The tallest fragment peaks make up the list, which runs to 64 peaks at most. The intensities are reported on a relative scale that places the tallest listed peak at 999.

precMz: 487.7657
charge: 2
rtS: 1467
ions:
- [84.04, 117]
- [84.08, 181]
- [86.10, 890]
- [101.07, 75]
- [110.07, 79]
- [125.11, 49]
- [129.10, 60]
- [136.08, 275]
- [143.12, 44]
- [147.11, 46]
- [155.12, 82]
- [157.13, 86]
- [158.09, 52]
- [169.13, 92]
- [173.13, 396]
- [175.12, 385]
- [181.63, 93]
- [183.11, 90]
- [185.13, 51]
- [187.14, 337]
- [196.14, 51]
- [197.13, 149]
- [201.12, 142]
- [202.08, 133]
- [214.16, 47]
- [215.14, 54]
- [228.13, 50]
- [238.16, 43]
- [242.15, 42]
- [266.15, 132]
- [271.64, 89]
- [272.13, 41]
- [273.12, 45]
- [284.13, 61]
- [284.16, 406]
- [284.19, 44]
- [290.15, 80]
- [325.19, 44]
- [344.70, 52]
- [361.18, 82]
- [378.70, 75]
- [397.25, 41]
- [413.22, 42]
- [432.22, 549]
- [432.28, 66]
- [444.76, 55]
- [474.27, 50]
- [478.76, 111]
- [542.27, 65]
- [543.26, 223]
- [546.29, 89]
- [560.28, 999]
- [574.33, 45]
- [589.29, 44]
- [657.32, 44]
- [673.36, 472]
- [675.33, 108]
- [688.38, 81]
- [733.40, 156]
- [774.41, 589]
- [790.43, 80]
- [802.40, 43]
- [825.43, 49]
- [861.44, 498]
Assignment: LSTIQAADR (confidence 99%)
Elemental formula: C40H71N13O15 | Calculated monoisotopic mass: 973.5193 Da | Mass error: -2.5 ppm | Share of listed intensity explained: 72% | Measured neutral mass: 973.517 Da | Residues the ladder does not order: none
Ions assigned: imm. Q-NH3 84.04, imm. L/I 86.10, imm. Q 101.07, y1-NH3 158.09, a2 173.13, y1 175.12, b2-H2O 183.11, int TI-CO 187.14, int TI-H2O 197.13, b2 201.12, int IQ-CO 214.16, int TI 215.14, int IQ 242.15, y5-H2O²⁺ 271.64, y2-NH3 273.12, b3-H2O 284.16, y2 290.15, y3 361.18, y7-H2O²⁺ 378.70, b4-H2O 397.25, y4 432.22, precursor-H2O²⁺ 478.76, y5-H2O 542.27, y5-NH3 543.26, y5 560.28, y6 673.36, y7 774.41, y8 861.44

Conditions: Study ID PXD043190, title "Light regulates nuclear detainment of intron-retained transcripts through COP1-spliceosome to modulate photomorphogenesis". This one is from Arabidopsis thaliana. Sample details: genotype: DCS3 overexpression (HA tag); treatment: immunoprecipitation bait DCS3 (HA tag). The proteins had been digested by trypsin. Instrument = Orbitrap Fusion; fragmentation = HCD.